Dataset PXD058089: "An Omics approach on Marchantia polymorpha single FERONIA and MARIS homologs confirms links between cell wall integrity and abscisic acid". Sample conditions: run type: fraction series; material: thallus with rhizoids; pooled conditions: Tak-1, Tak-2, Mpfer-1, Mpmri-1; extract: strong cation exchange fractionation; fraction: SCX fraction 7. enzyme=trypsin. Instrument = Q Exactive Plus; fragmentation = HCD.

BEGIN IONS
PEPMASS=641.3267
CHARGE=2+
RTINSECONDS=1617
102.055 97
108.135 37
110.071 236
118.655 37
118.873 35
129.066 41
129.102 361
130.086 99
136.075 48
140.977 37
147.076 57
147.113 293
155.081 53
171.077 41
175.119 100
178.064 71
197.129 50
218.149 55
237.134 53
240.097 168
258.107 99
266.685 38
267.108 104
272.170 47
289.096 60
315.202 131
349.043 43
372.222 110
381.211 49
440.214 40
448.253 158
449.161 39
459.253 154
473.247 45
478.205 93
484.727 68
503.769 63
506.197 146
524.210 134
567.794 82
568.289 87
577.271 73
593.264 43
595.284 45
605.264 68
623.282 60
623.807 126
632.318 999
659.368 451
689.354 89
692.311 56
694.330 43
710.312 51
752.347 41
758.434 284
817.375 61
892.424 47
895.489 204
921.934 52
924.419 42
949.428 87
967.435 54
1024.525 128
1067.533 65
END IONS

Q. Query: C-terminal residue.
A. Lysine (K)

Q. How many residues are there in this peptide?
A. It contains 12 residues.

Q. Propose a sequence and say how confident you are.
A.
* EQEHVSISGPAK - 99%

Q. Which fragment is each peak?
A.
147.11 → y1
218.15 → y2
315.20 → y3
372.22 → y4
459.25 → y5
659.37 → y7
758.43 → y8
895.49 → y9
448.25 → y9^2+
1024.53 → y10
258.11 → b2
524.21 → b4
623.28 → b5
710.31 → b6
967.44 → b9
129.10 → y1-H2O
130.09 → y1-NH3
503.77 → y10-H2O^2+
567.79 → y11-H2O^2+
568.29 → y11-NH3^2+
240.10 → b2-H2O
506.20 → b4-H2O
605.26 → b5-H2O
692.31 → b6-H2O
892.42 → b8-H2O
949.43 → b9-H2O
102.06 → a1
595.28 → a5
632.32 → precursor-H2O^2+
155.08 → GP internal
237.13 → HV internal
267.11 → EH internal
110.07 → immonium H

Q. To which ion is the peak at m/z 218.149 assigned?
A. Ion: y2. m/z: 218.149. Corresponds to the last 2 residues (AK), charge 1+.

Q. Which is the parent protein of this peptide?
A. HECT-type E3 ubiquitin transferase (AXG93_3857s1340, A0A176W5Q2), residues 1111 to 1122 (shared; other genes: 1).

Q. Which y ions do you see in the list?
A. y1, y2, y3, y4, y5, y7, y8, y9 and y10.